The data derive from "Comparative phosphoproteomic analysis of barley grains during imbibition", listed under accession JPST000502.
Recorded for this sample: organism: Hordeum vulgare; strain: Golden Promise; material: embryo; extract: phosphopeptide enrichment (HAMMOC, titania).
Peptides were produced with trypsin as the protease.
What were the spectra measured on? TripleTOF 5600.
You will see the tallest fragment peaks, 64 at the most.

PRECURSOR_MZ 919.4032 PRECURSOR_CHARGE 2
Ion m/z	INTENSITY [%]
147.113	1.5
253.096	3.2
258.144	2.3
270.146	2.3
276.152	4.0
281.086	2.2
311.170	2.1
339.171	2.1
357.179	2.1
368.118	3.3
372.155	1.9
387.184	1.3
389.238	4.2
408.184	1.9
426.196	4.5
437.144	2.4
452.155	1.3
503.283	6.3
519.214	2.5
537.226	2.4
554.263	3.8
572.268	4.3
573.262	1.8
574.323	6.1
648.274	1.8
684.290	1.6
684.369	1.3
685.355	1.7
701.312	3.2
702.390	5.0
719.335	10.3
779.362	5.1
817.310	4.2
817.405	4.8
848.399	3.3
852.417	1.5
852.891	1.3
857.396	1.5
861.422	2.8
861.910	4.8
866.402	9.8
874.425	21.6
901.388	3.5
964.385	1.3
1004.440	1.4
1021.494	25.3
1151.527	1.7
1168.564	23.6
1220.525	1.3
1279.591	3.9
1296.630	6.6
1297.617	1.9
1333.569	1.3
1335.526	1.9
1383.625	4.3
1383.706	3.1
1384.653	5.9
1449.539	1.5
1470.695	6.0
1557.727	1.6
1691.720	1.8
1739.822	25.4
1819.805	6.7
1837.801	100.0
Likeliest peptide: S[Phospho]ISSSQFFGDQANLEK
Assignment confidence: 98%
Competing matches: none
Modified residues: phosphorylation on S1 | Formula: C76H117N20O31P | Monoisotopic mass: 1836.7931 Da | Backbone bonds with an ion: 13 of 15 | Precursor neutral mass: 1836.792 Da
Matched peaks: 147.113 y1+, 253.096 a2+, 258.144 y2-H2O+, 270.146 b3-H3PO4+, 276.152 y2+, 281.086 b2+, 357.179 b4-H3PO4+, 368.118 b3+, 389.238 y3+, 437.144 b4-H2O+, 503.283 y4+, 572.268 b6-H3PO4+, 574.323 y5+, 684.369 y6-H2O+, 685.355 y6-NH3+, 702.390 y6+, 719.335 b7-H3PO4+, 779.362 y14++, 817.310 b7+, 817.405 y7+, 857.396 y8-NH3+, 866.402 b8-H3PO4+, 874.425 y8+, 964.385 b8+, 1021.494 y9+, 1151.527 y10-NH3+, 1168.564 y10+, 1279.591 y11-NH3+, 1296.630 y11+, 1335.526 b12+, 1470.695 y13+, 1557.727 y14+, 1691.720 b15+, 1837.801 prec+